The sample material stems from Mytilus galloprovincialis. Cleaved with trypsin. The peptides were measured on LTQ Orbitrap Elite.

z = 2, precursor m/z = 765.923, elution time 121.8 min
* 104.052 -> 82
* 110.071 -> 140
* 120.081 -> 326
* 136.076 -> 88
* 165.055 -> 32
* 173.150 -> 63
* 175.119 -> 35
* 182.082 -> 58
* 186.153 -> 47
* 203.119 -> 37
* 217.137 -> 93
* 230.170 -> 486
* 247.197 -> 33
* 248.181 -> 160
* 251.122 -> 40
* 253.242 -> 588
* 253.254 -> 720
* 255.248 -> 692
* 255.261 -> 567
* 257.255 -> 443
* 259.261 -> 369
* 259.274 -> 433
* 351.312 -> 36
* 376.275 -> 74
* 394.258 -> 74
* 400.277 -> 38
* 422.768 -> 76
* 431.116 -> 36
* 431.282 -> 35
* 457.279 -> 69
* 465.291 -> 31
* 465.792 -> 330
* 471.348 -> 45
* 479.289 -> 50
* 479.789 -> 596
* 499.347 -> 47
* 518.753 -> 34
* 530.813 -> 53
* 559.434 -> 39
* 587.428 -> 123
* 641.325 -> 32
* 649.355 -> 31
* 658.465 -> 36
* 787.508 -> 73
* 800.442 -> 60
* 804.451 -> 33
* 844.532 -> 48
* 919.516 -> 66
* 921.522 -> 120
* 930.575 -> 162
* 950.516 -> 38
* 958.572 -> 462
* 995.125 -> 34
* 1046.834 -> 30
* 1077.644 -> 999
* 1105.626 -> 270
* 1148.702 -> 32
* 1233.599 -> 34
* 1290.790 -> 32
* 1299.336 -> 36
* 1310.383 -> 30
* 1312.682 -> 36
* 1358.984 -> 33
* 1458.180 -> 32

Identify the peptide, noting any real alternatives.
[TMT6plex]-K[TMT6plex]AEGNFMLY (prob. 99%)

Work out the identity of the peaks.
Imm-M at 104.052, Imm-F at 120.081, Imm-Y at 136.076, y1 at 182.082, whole tag at 230.170, b4²⁺ at 422.768, b5²⁺ at 479.789, a1 at 559.434, b1 at 587.428, b2 at 658.465, b3 at 787.508, b4 at 844.532, a5 at 930.575, b5 at 958.572

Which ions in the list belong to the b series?
b1, b2, b3, b4 and b5.